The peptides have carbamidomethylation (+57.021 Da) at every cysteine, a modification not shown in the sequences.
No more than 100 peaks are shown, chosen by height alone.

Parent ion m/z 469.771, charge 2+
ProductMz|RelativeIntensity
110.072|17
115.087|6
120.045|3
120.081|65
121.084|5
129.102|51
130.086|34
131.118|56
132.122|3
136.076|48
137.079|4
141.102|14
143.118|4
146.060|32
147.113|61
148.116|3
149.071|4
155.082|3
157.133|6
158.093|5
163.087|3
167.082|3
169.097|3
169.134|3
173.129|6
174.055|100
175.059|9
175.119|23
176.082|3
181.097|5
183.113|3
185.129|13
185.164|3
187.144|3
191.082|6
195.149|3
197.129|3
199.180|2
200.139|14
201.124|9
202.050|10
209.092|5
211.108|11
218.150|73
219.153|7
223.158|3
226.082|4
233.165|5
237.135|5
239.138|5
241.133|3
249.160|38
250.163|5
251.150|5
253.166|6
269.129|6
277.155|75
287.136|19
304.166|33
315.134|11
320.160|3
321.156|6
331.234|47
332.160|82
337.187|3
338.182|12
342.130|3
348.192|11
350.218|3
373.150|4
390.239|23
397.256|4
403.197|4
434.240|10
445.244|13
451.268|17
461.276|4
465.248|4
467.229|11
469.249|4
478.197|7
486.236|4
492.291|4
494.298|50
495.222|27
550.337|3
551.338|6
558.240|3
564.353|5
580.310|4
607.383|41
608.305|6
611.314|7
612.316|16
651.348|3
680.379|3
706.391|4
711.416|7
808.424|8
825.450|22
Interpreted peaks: y1+ +K (147.11); y2+ +A (218.15); y3+ +L (331.23); y4+ +Y (494.30); y5+ +I (607.38); y6+ +W(diox) (825.45); b2+ +LW(diox) (332.16); b3+ +I (445.24); b4+ +Y (608.31); y1-H2O+ (129.10); y1-NH3+ (130.09); y2-H2O+ (200.14); y2-NH3+ (201.12); y4-NH3++ (239.14); y6-NH3+ (808.42); a2+ (304.17); a4+ (580.31); int. YLA (348.19); int. IYL (390.24); int. IYLA (461.28); int. W(diox)IY (495.22); Imm-Y (136.08); Imm-Y isotope (137.08); y1+ isotope (148.12); y2+ isotope (219.15)
Plausible peptides: {"LW(diox)IYLAK": "90%"}
PTMs: dioxidation on W2; Elemental formula: C47H71N9O11; Calculated mass: 937.5273 Da; Explained intensity: 46%; Bond coverage: 6 of 6; Observed mass: 937.527 Da; Residues the ladder does not order: none

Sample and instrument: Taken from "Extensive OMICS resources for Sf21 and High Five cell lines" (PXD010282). The study covers Spodoptera frugiperda and Trichoplusia ni. Sample conditions: strain: Sf21; material: cells; extract: tryptic peptides, high pH reversed-phase prefractionated; method: MaxQuant Andromeda peak list, HCD FTMS. The sample was digested using trypsin. Peaks come from MaxQuant's processed lists, in which most multiply charged fragments are given as 1+.